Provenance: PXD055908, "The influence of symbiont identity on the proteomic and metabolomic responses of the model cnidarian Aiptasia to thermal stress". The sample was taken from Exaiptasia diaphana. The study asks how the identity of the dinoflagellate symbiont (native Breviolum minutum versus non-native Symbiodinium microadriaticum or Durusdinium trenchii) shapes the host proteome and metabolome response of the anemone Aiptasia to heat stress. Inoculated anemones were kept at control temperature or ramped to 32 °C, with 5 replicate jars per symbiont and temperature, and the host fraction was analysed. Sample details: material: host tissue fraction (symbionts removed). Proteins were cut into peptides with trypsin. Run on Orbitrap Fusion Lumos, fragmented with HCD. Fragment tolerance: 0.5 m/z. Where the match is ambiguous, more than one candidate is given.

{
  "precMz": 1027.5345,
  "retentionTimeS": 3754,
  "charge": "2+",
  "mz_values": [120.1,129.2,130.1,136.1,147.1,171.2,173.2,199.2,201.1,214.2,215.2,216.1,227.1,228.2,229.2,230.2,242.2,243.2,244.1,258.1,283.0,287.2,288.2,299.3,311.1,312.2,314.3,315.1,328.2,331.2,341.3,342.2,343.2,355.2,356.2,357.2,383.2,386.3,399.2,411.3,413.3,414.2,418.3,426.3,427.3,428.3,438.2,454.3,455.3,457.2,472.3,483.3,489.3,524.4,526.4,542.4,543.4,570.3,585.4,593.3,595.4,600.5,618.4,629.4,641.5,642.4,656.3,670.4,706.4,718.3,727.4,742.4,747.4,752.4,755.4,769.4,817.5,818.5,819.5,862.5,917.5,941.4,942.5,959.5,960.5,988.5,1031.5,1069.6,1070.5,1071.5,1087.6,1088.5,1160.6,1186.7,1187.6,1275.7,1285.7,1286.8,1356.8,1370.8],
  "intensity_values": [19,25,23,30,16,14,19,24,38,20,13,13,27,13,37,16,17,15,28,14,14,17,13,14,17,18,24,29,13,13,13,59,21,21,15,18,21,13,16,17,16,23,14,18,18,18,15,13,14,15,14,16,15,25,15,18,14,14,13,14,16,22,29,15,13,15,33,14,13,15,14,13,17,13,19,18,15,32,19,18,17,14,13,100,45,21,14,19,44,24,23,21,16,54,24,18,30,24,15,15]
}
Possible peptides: {"IDLIDQAVVQPDEAESLAK": "secure"}
Mods: none
Formula: C89H148N22O33
Precursor mass error: -1.7 ppm
Share of listed intensity explained: 39%
Backbone bonds with an ion: 15 of 18
Protein match: Ras-related protein Rab-23 (A0A913X2M4)
Species: Exaiptasia diaphana
Residues whose order the peaks leave open: I1-D2, A14-E15, L17-A18
Assigned peaks: 129.2 y_1-H2O, 147.1 y_1, 201.1 a_2, 229.2 b_2, 314.3 a_3 or y_3-NH3, 331.2 y_3, 342.2 b_3, 418.3 y_4, 427.3 a_4, 455.3 b_4, 542.4 a_5, 570.3 b_5, 618.4 y_6, 670.4 a_6, 747.4 y_7, 752.4 b_7-NH3, 769.4 b_7, 862.5 y_8, 941.4 y_9-H2O, 959.5 y_9, 960.5 y_9 iso1, 1070.5 y_10-NH3, 1071.5 y_10-NH3 iso1, 1087.6 y_10, 1186.7 y_11, 1187.6 y_11 iso1, 1285.7 y_12, 1286.8 y_12 iso1, 1356.8 y_13